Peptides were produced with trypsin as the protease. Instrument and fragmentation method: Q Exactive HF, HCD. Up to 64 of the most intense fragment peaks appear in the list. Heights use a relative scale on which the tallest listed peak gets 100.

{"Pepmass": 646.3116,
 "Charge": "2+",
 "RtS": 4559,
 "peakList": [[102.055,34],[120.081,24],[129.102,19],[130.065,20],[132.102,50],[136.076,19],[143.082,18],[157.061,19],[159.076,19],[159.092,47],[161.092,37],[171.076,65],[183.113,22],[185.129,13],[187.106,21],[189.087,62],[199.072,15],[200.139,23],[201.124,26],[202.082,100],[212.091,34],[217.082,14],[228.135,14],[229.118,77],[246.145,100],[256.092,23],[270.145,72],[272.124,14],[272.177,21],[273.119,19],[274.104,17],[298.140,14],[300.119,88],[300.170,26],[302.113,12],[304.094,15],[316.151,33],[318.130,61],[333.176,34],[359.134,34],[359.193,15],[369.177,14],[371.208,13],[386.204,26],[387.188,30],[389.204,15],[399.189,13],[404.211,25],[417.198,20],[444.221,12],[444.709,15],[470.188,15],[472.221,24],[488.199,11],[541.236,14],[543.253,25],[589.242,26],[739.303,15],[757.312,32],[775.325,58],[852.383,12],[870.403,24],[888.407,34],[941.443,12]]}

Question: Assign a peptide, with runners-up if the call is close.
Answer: {"TSEVGDWLASNI": "99%"}

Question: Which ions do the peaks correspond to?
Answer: 102.055 = E immonium, 132.102 = y1+, 159.076 = internal AS, 159.092 = W immonium, 161.092 = a2+, 171.076 = b2-H2O+, 185.129 = internal LA, 189.087 = b2+, 199.072 = internal SE-H2O, 202.082 = internal SN, 217.082 = internal SE, 228.135 = y2-H2O+, 229.118 = y2-NH3+, 246.145 = y2+, 272.124 = internal VGD, 272.177 = internal WL-CO, 273.119 = internal ASN, 300.119 = b3-H2O+, 300.170 = internal WL, 302.113 = internal DW, 316.151 = y3-NH3+, 318.130 = b3+, 333.176 = y3+, 359.134 = internal GDW, 371.208 = internal WLA, 386.204 = y4-H2O+, 387.188 = y4-NH3+, 389.204 = a4+, 399.189 = b4-H2O+, 404.211 = y4+, 417.198 = b4+, 472.221 = internal GDWL, 589.242 = b6+, 757.312 = b7-H2O+, 775.325 = b7+, 870.403 = b8-H2O+, 888.407 = b8+, 941.443 = b9-H2O+

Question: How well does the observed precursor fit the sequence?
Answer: -0.4 ppm, based on a calculated m/z of 646.3119.

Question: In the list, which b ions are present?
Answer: b2, b3, b4, b6, b7 and b8.